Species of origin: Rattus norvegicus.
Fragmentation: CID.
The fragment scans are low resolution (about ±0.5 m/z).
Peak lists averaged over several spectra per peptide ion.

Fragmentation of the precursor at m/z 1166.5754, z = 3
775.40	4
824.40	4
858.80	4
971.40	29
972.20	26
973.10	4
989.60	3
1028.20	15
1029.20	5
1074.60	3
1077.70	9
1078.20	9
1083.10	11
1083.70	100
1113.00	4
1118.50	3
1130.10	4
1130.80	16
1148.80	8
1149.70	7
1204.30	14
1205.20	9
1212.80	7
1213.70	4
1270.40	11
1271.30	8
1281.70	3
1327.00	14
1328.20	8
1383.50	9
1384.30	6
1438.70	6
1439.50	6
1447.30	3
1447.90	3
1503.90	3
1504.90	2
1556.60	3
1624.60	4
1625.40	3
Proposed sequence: YSPGSLQILDQLQLPEHC(+57.02)HYETLSSVQQAR (prob. 0.99)
Formula: C152H237N43O50S | Calculated mass: 3496.7045 Da | Explained intensity: 58% | Protein match: Methylthioribose-1-phosphate isomerase (Mri1, Q5HZE4) | Position in protein: 8-37 | Protein's organism: Rattus norvegicus
Peak assignments:
775.40,y7
989.60,y9
1118.50,y10
1281.70,y11
971.40,y16++
1028.20,y17++
1148.80,y19++
1212.80,y20++
1270.40,y21++
1327.00,y22++
1383.50,y23++
1447.30,y24++
1503.90,y25++
1624.60,y28++
1074.60,b10
1083.10,y18-H2O++
1083.70,y28+++ or y18-NH3++